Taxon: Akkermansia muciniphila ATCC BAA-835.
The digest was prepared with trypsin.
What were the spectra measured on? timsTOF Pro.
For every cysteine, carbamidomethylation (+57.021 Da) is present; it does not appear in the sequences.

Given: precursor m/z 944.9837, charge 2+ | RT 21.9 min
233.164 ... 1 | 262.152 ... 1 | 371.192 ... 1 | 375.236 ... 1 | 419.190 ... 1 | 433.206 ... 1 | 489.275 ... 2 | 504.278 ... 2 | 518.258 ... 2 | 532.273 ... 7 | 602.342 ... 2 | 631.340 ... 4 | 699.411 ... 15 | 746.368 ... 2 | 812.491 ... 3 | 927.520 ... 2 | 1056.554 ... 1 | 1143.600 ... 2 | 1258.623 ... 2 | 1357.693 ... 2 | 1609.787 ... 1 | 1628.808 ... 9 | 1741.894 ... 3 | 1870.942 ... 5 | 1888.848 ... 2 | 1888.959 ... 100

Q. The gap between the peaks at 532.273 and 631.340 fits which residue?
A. Gap of 99.067 observed, consistent with residue mass 99.068 for valine (V).

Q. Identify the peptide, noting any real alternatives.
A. FLN[Deamidated]GVVDSEDLPLNISR (confidence 98%)

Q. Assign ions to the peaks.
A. a2 = 233.164, y2 = 262.152, internal N[Deamidated]GVV = 371.192, y3 = 375.236, b4 = 433.206, y4 = 489.275, a5 = 504.278, b5 = 532.273, b6 = 631.340, y6 = 699.411, b7 = 746.368, y7 = 812.491, y8 = 927.520, y9 = 1056.554, y10 = 1143.600, y11 = 1258.623, y12 = 1357.693, b15-H2O = 1609.787, y15 = 1628.808, y16 = 1741.894, prec = 1888.959

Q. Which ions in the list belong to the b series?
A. b4, b5, b6 and b7.

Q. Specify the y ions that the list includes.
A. y2, y3, y4, y6, y7, y8, y9, y10, y11, y12, y15 and y16.

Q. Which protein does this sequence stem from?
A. Chaperone protein HtpG (htpG, B2UP42), residues 307 to 323.

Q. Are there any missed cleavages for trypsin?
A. None present.